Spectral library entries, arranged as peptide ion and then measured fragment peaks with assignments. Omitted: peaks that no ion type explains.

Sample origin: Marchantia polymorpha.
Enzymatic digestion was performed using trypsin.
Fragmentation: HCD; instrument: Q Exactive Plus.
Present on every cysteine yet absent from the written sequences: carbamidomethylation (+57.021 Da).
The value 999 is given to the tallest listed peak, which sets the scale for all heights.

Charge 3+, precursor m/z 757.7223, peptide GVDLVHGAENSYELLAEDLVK
[102.055,150] (E immonium)
[129.102,340] (a2)
[130.086,100] (y1-NH3)
[136.075,944] (Y immonium)
[147.112,229] (y1)
[157.097,123] (b2)
[199.180,121] (internal LL-CO)
[215.138,86] (internal EL-CO)
[227.175,74] (internal LL)
[229.118,62] (internal DL)
[243.133,61] (internal EL)
[246.181,143] (y2)
[272.124,77] (b3)
[293.112,140] (internal YE)
[316.112,134] (internal AED)
[358.160,77] (internal EDL)
[359.266,100] (y3)
[394.230,52] (y7++)
[429.195,157] (internal LAED)
[474.289,155] (y4)
[531.254,117] (b11-H2O++)
[531.749,67] (b11-NH3++)
[540.258,141] (b11++)
[603.334,256] (y5)
[612.782,71] (b12-H2O++)
[621.331,71] (b6)
[674.370,999] (y6)
[677.307,82] (b13-H2O++)
[677.798,64] (b13-NH3++)
[686.308,123] (b13++)
[749.397,90] (b8)
[787.455,663] (y7)
[878.437,133] (b9)
[900.538,447] (y8)
[992.476,148] (b10)
[1029.580,340] (y9)
[1061.498,223] (b11-H2O)
[1079.510,376] (b11)
[1192.641,74] (y10)
[1224.558,55] (b12-H2O)
[1242.581,107] (b12)
[1371.614,333] (b13)
[1484.693,108] (b14)
Confidence: 0.99

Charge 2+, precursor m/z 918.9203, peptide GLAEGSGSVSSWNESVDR
[102.055,40] (E immonium)
[143.117,166] (a2)
[171.112,331] (b2)
[173.092,44] (internal AE-CO)
[175.118,224] (y1)
[201.087,183] (internal AE)
[242.149,312] (b3)
[258.107,109] (internal AEG)
[290.145,117] (y2)
[343.195,42] (a4)
[371.191,92] (b4)
[389.212,55] (y3)
[428.208,37] (b5)
[476.247,174] (y4)
[487.250,54] (a6)
[497.231,61] (b6-H2O)
[515.250,36] (b6)
[554.255,39] (b7-H2O)
[605.285,85] (y5)
[641.285,81] (b8-H2O)
[659.297,45] (b8)
[719.334,171] (y6)
[740.346,90] (b9-H2O)
[798.345,44] (y15++)
[845.387,42] (b10)
[905.406,202] (y7)
[909.906,51] (p-H2O++)
[992.436,298] (y8)
[1079.471,999] (y9)
[1178.538,317] (y10)
[1265.571,276] (y11)
[1322.596,356] (y12)
[1409.629,153] (y13)
[1466.649,505] (y14)
Confidence: 0.99

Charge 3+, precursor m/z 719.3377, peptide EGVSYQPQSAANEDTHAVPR
[101.071,140] (Q immonium)
[102.055,72] (a1)
[136.076,196] (Y immonium)
[169.061,66] (b2-H2O)
[175.119,225] (y1)
[187.071,178] (b2)
[223.108,151] (internal SY-CO)
[226.118,326] (internal QP)
[251.101,103] (internal SY)
[268.128,95] (b3-H2O)
[272.172,396] (y2)
[286.139,61] (b3)
[292.127,64] (internal YQ)
[313.148,69] (internal PQS)
[355.160,146] (b4-H2O)
[371.238,121] (y3)
[373.171,65] (b4)
[379.159,119] (internal SYQ)
[389.182,89] (internal YQP)
[579.336,84] (y5)
[590.786,64] (y11++)
[634.303,93] (y12++)
[680.383,130] (y6)
[689.815,108] (y13-NH3++)
[738.339,68] (y14-NH3++)
[746.860,999] (y14++)
[801.879,116] (y15-H2O++)
[802.375,223] (y15-NH3++)
[1038.489,115] (y9)
[1109.528,127] (y10)
[1267.587,207] (y12)
[1492.692,80] (y14)
Confidence: 0.99

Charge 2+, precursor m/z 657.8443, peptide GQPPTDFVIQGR
[101.071,34] (Q immonium)
[120.081,63] (F immonium)
[158.093,19] (a2)
[169.060,58] (b2-NH3)
[175.119,54] (y1)
[185.164,41] (internal VI-CO)
[186.087,103] (b2)
[213.159,21] (internal VI)
[232.140,29] (y2)
[411.186,20] (internal PPTD)
[473.281,32] (y4)
[516.778,95] (y9++)
[556.300,23] (y10-H2O++)
[565.303,999] (y10++)
[719.422,49] (y6)
[834.445,26] (y7)
[935.496,41] (y8)
[1032.544,100] (y9)
[1129.597,147] (y10)
Confidence: 0.99

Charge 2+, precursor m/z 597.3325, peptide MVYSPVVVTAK
[104.053,201] (M immonium)
[129.102,109] (y1-H2O)
[130.086,44] (y1-NH3)
[136.075,225] (Y immonium)
[147.113,93] (y1)
[197.128,37] (internal PV)
[201.123,122] (y2-NH3)
[203.121,999] (a2)
[218.150,33] (y2)
[223.107,49] (internal YS-CO)
[231.116,394] (b2)
[251.102,73] (internal YS)
[296.196,52] (internal PVV)
[319.197,94] (y3)
[357.230,185] (y7++)
[394.177,60] (b3)
[400.748,29] (y8++)
[418.265,61] (y4)
[517.333,81] (y5)
[713.455,322] (y7)
[800.485,211] (y8)
[963.550,491] (y9)
[1062.624,66] (y10)
Confidence: 0.99

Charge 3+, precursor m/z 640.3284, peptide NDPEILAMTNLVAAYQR
[101.071,87] (Q immonium)
[102.055,55] (E immonium)
[104.053,122] (M immonium)
[136.075,154] (Y immonium)
[175.118,82] (y1)
[185.128,43] (internal LA)
[202.081,143] (a2)
[216.097,115] (internal TN)
[227.101,195] (internal PE)
[230.076,173] (b2)
[286.151,48] (y2-NH3)
[292.128,75] (internal YQ)
[303.177,39] (y2)
[340.186,148] (internal PEI)
[347.137,38] (internal MTN)
[405.211,92] (internal VAAY)
[453.271,66] (internal PEIL)
[456.171,63] (b4)
[466.240,147] (y3)
[524.307,54] (internal PEILA)
[537.276,277] (y4)
[569.255,97] (b5)
[608.312,999] (y5)
[682.340,71] (b6)
[707.381,569] (y6)
[753.370,162] (b7)
[820.456,78] (y7)
[884.413,81] (b8)
[934.501,88] (y8)
[985.471,37] (b9)
[1166.587,51] (y10)
Confidence: 0.99